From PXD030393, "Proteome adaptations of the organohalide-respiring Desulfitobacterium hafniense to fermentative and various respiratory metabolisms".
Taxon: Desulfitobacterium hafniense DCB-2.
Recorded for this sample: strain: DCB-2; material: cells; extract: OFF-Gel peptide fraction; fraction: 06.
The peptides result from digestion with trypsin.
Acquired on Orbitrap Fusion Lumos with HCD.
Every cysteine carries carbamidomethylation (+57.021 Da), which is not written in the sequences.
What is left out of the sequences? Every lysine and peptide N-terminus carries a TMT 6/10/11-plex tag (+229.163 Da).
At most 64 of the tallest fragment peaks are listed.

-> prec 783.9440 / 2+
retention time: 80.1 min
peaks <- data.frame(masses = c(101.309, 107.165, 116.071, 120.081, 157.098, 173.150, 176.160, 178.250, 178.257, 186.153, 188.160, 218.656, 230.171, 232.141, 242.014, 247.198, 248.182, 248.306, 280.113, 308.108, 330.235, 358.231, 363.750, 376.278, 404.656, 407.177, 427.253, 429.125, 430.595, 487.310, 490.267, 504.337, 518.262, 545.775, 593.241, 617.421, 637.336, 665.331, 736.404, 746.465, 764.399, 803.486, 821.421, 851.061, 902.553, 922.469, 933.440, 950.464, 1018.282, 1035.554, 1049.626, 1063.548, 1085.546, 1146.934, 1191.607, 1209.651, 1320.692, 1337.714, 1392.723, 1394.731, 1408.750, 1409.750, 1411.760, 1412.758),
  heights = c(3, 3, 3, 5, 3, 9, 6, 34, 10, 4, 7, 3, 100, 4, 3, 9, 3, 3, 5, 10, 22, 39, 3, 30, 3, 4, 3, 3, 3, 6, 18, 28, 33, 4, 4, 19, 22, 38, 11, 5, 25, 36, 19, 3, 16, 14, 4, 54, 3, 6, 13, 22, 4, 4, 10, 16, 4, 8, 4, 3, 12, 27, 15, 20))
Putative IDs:
1. QCFVGEIQK (prob. 99%)
Modified residues: only the fixed ones; Theoretical neutral mass: 1565.8641 Da; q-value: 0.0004; Protein match: Large ribosomal subunit protein bL25 (rplY, B8FW28); Residues: 68-76; Organism: Desulfitobacterium hafniense; Residues whose order the peaks leave open: none
Interpreted peaks: Imm-F = 120.081 | internal VG = 157.098 | cleaved tag = 230.171 | internal CF-CO = 280.113 | internal CF = 308.108 | a1 = 330.235 | b1 = 358.231 | y1 = 376.278 | internal CFV = 407.177 | y2-NH3 = 487.310 | a2 = 490.267 | y2 = 504.337 | b2 = 518.262 | y3 = 617.421 | a3 = 637.336 | b3 = 665.331 | a4 = 736.404 | y4 = 746.465 | b4 = 764.399 | y5 = 803.486 | b5 = 821.421 | y6 = 902.553 | a6 = 922.469 | b6-NH3 = 933.440 | b6 = 950.464 | a7 = 1035.554 | y7 = 1049.626 | b7 = 1063.548 | b8 = 1191.607 | y8 = 1209.651